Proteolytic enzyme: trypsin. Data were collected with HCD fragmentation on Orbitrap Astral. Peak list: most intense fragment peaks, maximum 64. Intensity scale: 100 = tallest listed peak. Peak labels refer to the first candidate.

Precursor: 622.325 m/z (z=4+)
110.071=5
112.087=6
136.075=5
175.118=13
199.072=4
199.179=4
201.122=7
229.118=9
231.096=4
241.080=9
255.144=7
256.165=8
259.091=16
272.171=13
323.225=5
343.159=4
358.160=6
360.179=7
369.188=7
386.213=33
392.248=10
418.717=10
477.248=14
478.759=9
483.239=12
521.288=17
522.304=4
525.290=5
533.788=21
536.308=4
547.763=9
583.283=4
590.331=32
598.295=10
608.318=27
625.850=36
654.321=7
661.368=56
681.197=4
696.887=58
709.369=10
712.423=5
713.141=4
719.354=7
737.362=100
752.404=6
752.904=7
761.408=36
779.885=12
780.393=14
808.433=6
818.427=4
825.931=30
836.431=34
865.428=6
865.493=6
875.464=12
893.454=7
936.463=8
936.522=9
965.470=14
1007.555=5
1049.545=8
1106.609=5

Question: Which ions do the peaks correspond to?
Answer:
y1 175.12
y2 272.17
y3 386.21
y5 598.30
y8 2+ 477.25
y9 2+ 533.79
y10 2+ 590.33
y11 2+ 625.85
y12 2+ 661.37
y13 2+ 696.89
y14 2+ 761.41
y15 2+ 825.93
y16 2+ 875.46
b1 392.25
b2 521.29
b3 608.32
b4 737.36
b5 836.43
b6 965.47
y2-NH3 255.14
y3-NH3 369.19
y7-NH3 865.43
y8-NH3 936.46
y9-NH3 1049.55
y14-H2O 2+ 752.40
b4-H2O 719.35
b5-H2O 818.43
a4 709.37
a5 808.43
int(EV-CO) 201.12
int(EV) 229.12
int(EE-CO) 231.10
int(EE-H2O) 241.08
int(AAI) 256.17
int(EE) 259.09
int(EAAA) 343.16
int(EVE) 358.16
R-NH3 immonium 112.09
y14-H2O 2+ isotope 752.90

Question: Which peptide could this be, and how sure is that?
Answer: {"(+304.21)-SESEVEEAAAIIAQRPDNPR": "99%"}

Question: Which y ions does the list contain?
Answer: y1, y2, y3, y5, y8, y9, y10, y11, y12, y13, y14, y15 and y16.

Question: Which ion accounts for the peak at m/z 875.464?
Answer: The peak at m/z 875.464 is the ion y16 2+, which here means the last 16 residues (VEEAAAIIAQRPDNPR), charge 2+.

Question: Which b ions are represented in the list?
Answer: b1, b2, b3, b4, b5 and b6.

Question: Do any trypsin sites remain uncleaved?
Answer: Count: 0.